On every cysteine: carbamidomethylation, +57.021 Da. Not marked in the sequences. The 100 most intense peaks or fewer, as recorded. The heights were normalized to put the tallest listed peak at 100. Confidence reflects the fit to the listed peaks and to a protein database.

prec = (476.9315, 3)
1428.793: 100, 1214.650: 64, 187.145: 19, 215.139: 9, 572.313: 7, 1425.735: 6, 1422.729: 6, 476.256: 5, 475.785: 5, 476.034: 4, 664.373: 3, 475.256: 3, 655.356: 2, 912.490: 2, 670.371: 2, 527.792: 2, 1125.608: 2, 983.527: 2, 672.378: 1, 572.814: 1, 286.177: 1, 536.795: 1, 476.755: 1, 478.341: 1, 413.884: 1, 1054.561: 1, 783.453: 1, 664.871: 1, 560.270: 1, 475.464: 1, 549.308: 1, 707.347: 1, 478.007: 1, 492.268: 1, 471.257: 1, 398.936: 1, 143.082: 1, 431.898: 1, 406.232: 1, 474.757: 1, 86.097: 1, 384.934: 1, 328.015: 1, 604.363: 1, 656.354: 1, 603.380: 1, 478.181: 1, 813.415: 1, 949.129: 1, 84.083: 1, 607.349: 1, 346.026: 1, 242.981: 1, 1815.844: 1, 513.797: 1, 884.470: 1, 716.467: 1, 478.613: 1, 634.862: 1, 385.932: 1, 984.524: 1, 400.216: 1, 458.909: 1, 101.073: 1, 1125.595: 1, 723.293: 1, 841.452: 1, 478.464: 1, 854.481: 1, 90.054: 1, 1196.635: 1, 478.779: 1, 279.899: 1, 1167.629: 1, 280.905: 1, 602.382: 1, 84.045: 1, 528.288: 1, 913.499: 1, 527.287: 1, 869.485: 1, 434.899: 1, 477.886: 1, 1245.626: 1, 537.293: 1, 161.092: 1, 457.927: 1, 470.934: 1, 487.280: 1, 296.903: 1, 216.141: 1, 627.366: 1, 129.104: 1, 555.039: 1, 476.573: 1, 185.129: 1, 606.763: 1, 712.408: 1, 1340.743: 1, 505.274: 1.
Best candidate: TLAAVREQKEAAAA (fair); alternatively TLAALRDQKEAAAA (speculative)
Fragment matches (best match): 1428.793 [precursor]; 1214.650 [y12]; 187.145 [a2]; 215.139 [b2]; 572.313 [y11^2]; 664.373 [y13^2]; 670.371 [b13^2]; 527.792 [y10-18^2]; 1125.608 [y11-18]; 572.814 [y11^2 M+1]; 286.177 [b3]; 536.795 [y10^2]; 1054.561 [y10-18]; 664.871 [y13^2 M+1]; 471.257 [precursor-17^3]; 143.082 [y2-18]; 86.097 [imm(L/I)]; 634.862 [b12^2]; 101.073 [imm(Q)]; 90.054 [y1]; 1196.635 [y12-18]; 84.045 [imm(E-18)]; 869.485 [b8]; 537.293 [y10^2 M+1]; 161.092 [y2]; 470.934 [precursor-18^3]; 216.141 [b2 M+1]; 185.129 [int. LA]

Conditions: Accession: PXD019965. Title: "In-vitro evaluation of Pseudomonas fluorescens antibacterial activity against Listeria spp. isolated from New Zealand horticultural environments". Sample organism: Pseudomonas fluorescens. Cultures grown 24 h in BHI broth, pelleted; whole-cell lysates urea-denatured, cysteines alkylated with iodoacetamide, trypsin digested; nanoLC-MS/MS on TripleTOF 6600 with information-dependent acquisition, ProteinPilot search against UniProt P. fluorescens. Sample conditions: material: cells; medium: BHI broth; time: 24 h growth; extract: whole-cell lysate, tryptic digest. The protein sample was treated with trypsin for digestion. Spectra from TripleTOF 6600.